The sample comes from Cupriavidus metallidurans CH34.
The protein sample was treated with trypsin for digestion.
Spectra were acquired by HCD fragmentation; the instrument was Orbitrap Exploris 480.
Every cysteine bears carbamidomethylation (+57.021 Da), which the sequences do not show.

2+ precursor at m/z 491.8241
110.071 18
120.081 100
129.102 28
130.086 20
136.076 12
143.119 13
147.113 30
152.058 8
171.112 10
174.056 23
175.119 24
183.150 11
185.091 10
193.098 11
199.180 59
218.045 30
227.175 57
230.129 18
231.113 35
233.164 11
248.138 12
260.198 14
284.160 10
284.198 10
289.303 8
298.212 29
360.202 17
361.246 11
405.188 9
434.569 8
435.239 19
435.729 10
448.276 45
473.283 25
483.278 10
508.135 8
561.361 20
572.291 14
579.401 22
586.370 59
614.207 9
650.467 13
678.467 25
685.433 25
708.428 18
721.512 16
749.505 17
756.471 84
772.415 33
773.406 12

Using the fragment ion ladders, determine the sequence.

Taking the precursor at m/z 491.8241 with its charge of 2+, we get a neutral mass of 981.634 Da.

The y ions, taken from the C-terminus, build up from water plus a proton (19.018):
y1 175.119: +156.101 = R
y3 360.202: +185.083 = perhaps A + N, or G + Q (order unknown)
y4 473.283: +113.081 = L/I
y5 586.370: +113.087 = L/I
y6 685.433: +99.063 = V
y7 756.471: +71.038 = A
From the last y ion to the whole peptide (MH+): 226.17 = tentatively L/I + L/I

The b ladder begins at 1.007 (a proton) and is read from the N-terminus:
b2 227.175: +226.168 = tentatively L/I + L/I
b3 298.212: +71.037 = A

The steps fix {226.168}AVLL{185.083}R, where a mass stands for residues that they leave open. Read L as L or I.

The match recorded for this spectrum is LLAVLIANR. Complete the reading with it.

- LL: calculated 226.168, observed 226.168
- AN: calculated 185.080, observed 185.083
Total: 981.634 Da calculated, 981.634 Da from the precursor.

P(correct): 99%
Ion assignments:
175.119 → y1
199.180 → a2
227.175 → b2
284.198 → internal-LAV
298.212 → b3
360.202 → y3
473.283 → y4
586.370 → y5
685.433 → y6
756.471 → y7